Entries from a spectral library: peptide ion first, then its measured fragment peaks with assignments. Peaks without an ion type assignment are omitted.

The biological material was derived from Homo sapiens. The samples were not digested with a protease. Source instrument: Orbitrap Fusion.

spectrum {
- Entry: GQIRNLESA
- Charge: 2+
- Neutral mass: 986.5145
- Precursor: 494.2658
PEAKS
	102.055   118 <immonium E>
	159.077   109 <y2-H2O>
	169.061   136 <b2-NH3>
	177.087   484 <y2>
	186.087   200 <b2>
	200.140   23 <int NL-CO>
	228.134   27 <int NL>
	243.134   22 <int LE>
	384.235   46 <int IRN>
	455.272   164 <b4>
	497.321   41 <int IRNL>
	513.278   48 <int RNLE>
	541.321   96 <a5>
	552.288   76 <b5-NH3>
	569.316   434 <b5>
	654.405   495 <a6>
	665.373   65 <b6-NH3>
	671.346   49 <y6-H2O>
	682.400   363 <b6>
	689.359   161 <y6>
	783.447   750 <a7>
	784.437   104 <y7-H2O>
	794.417   65 <b7-NH3>
	802.443   269 <y7>
	811.444   1000 <b7>
	870.477   79 <a8>
	880.464   55 <b8-H2O>
	898.476   51 <b8>
}
Posterior probability: 0.99

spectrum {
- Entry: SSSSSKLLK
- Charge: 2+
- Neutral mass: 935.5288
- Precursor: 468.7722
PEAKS
	129.102   530 <y1-H2O>
	130.086   239 <y1-NH3>
	147.077   673 <a2>
	147.113   295 <y1>
	157.061   156 <b2-H2O>
	175.072   363 <b2>
	198.125   61 <int SK-H2O>
	216.135   198 <int SK>
	227.176   31 <int LL>
	244.093   139 <b3-H2O>
	260.197   145 <y2>
	285.156   34 <int SSK-H2O>
	303.168   62 <int SSK>
	329.219   57 <y6-H2O++>
	331.125   44 <b4-H2O>
	355.271   37 <y3-H2O>
	373.282   164 <y3>
	390.198   89 <int SSSK>
	416.251   205 <y8-H2O++>
	425.256   96 <y8++>
	442.303   41 <int SKLL>
	501.378   59 <y4>
	588.412   310 <y5>
	657.432   38 <y6-H2O>
	659.336   129 <b7-H2O>
	675.442   646 <y6>
	677.349   137 <b7>
	744.466   67 <y7-H2O>
	762.474   1000 <y7>
	790.433   44 <b8>
	849.505   186 <y8>
}
Posterior probability: 0.99

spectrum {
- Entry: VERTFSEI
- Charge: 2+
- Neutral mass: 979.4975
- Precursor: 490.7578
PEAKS
	102.054   164 <immonium E>
	132.102   265 <y1>
	201.124   32 <a2>
	229.118   28 <b2>
	243.134   132 <y2-H2O>
	385.221   117 <b3>
	458.273   50 <a4>
	469.241   41 <b4-NH3>
	481.757   150 <prec-H2O++>
	486.269   108 <b4>
	605.342   242 <a5>
	633.337   117 <b5>
	692.372   373 <a6>
	702.358   344 <b6-H2O>
	720.371   334 <b6>
	752.398   69 <y6>
	821.417   1000 <a7>
	831.399   67 <b7-H2O>
	849.413   611 <b7>
	863.421   42 <y7-H2O>
	881.439   154 <y7>
}
Posterior probability: 0.99

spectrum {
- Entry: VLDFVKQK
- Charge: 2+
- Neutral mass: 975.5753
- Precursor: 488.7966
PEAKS
	129.103   617 <y1-H2O>
	130.087   68 <y1-NH3>
	147.113   84 <y1>
	185.165   726 <a2>
	213.160   183 <b2>
	258.145   182 <y2-NH3>
	275.172   156 <y2>
	328.188   116 <b3>
	356.230   59 <int VKQ>
	362.171   132 <int DFV>
	376.187   145 <int LDF>
	382.720   52 <y6++>
	385.257   71 <y3-H2O>
	386.240   54 <y3-NH3>
	403.268   352 <y3>
	439.263   115 <y7++>
	447.263   61 <a4>
	475.257   71 <b4>
	502.336   190 <y4>
	503.299   87 <int FVKQ>
	649.405   370 <y5>
	746.422   58 <y6-H2O>
	747.406   75 <y6-NH3>
	764.432   1000 <y6>
	877.514   393 <y7>
}
Posterior probability: 0.99